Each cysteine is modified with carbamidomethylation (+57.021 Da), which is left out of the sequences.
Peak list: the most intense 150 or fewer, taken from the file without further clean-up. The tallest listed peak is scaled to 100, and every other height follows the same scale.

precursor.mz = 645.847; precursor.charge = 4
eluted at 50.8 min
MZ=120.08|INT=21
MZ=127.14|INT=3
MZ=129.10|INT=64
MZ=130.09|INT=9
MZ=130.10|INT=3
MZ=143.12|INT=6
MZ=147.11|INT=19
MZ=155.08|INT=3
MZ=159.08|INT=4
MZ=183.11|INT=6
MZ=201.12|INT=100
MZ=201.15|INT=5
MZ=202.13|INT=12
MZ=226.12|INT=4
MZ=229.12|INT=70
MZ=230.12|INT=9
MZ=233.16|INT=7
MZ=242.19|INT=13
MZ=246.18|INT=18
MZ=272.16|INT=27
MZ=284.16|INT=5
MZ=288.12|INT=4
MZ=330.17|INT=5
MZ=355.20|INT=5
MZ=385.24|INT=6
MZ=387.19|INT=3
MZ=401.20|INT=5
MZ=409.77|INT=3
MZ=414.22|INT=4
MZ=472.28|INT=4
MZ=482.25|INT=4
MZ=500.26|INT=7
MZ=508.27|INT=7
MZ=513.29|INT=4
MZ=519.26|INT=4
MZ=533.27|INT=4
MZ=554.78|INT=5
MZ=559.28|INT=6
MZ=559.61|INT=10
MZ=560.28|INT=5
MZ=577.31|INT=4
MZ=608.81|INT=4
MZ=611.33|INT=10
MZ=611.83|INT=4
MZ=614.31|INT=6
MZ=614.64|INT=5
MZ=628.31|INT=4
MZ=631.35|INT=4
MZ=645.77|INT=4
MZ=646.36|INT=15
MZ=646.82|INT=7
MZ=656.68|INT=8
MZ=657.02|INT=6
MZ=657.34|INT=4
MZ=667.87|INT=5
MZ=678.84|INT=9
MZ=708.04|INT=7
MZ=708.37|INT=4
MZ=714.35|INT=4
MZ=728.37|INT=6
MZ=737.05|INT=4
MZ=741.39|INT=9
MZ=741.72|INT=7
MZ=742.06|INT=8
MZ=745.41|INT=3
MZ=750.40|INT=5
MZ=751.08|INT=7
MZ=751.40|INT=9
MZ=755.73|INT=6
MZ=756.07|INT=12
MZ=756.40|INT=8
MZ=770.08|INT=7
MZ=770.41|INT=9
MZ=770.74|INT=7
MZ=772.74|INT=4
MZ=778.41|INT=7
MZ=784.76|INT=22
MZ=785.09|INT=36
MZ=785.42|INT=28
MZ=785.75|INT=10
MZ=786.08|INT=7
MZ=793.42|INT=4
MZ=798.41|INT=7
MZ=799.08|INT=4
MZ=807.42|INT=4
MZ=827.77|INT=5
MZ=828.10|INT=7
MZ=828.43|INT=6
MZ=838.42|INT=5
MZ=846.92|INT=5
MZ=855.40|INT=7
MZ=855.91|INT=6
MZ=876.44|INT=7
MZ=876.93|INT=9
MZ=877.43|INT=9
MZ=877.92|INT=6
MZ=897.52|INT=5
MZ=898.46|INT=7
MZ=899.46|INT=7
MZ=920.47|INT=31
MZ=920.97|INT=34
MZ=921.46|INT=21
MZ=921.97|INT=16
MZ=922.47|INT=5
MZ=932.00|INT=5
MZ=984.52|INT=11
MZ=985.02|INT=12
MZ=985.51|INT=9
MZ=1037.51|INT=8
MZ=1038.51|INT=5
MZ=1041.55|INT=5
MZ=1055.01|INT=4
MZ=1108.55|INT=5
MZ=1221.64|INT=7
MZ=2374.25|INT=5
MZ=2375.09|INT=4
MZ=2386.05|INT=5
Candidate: VETGIIKPGMVVTFAPQNVTTEVK and a sodium ion in place of a proton (+21.982 Da), position not fixed by the fragments, 90%
Identified fragments:
* 201.12 = a2
* 229.12 = b2
* 129.10 = y1-H2O
* 920.97 = y17(2+)+i
* 920.47 = y17(2+)
* 272.16 = internal-TGI
* 784.76 = y22(3+)
* 921.46 = y17(2+)+2i
* 120.08 = Imm-F
* 147.11 = y1
* 246.18 = y2
* 921.97 = y17(2+)+3i
* 242.19 = internal-IK
* 202.13 = a2+i
* 985.02 = y18(2+)+i
* 984.52 = y18(2+)
* 130.09 = y1-NH3
* 230.12 = b2+i
* 678.84 = y12(2+)
* 1037.51 = y9
* 656.68 = y18(3+)
* 828.10 = y23(3+)+i
* 751.08 = y21(3+)
* 500.26 = b5
* 728.37 = y13(2+)
* 828.43 = y23(3+)+2i
* 385.24 = internal-TGII
* 657.02 = y18(3+)+i
* 827.77 = y23(3+)
* 330.17 = b3
* 401.20 = internal-ETGI
* 554.78 = y10(2+)
* 1038.51 = y9+i
* 1108.55 = y10
* 519.26 = y9(2+)
* 628.31 = y11(2+)
* 414.22 = internal-KPGM
* 226.12 = internal-PQ
* 288.12 = internal-ETG
* 159.08 = internal-TG
* 482.25 = b5-H2O
* 387.19 = b4
* 130.10 = y1-H2O+i
* 155.08 = internal-PG

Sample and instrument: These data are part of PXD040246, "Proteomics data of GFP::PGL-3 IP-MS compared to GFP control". Taxon: Caenorhabditis elegans. Sample conditions: material: embryos; treatment: heat stress (26 °C); extract: GFP-Trap immunoprecipitation. The digestion used trypsin. Fragmentation by HCD; spectra measured on Orbitrap Exploris 480.